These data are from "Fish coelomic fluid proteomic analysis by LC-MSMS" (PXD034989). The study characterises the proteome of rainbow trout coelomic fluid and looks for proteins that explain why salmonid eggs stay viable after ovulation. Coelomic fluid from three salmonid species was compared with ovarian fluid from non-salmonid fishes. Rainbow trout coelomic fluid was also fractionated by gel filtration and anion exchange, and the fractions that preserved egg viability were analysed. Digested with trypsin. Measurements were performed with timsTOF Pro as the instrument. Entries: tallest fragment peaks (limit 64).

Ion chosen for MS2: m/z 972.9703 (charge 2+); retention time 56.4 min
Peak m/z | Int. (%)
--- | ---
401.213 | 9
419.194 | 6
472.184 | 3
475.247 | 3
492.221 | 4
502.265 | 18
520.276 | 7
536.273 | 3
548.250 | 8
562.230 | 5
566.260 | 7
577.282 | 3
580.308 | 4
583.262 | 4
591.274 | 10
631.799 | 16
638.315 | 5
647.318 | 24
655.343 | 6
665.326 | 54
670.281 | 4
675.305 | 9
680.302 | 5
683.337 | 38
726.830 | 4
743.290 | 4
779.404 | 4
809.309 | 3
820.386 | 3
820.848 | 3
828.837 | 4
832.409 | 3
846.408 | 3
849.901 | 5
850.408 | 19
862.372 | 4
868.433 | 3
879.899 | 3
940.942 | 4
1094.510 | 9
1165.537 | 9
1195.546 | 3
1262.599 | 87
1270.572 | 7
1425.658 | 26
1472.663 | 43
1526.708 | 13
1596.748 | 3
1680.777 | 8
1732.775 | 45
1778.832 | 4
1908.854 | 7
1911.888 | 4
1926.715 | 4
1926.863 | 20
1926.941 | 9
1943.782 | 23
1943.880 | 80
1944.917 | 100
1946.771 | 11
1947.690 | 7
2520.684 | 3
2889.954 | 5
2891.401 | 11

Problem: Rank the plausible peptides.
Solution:
* FVTATYPAGEEQAEYIR (prob. 0.99)

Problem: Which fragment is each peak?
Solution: b5-H2O = 502.265, b5 = 520.276, y4 = 580.308, y11^2 = 631.799, a6 = 655.343, b6-H2O = 665.326, b6 = 683.337, y6 = 779.404, y15^2 = 849.901, y9 = 1094.510, y10 = 1165.537, y11 = 1262.599, y12 = 1425.658, y13 = 1526.708, y15-H2O = 1680.777

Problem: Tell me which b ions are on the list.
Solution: b5 and b6.

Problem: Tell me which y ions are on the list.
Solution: y4, y6, y9, y10, y11, y12, y13 and y15.

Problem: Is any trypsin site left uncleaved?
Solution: None present.

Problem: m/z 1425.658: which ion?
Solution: At m/z 1425.658: y12, corresponding to the last 12 residues (YPAGEEQAEYIR), charge 1+.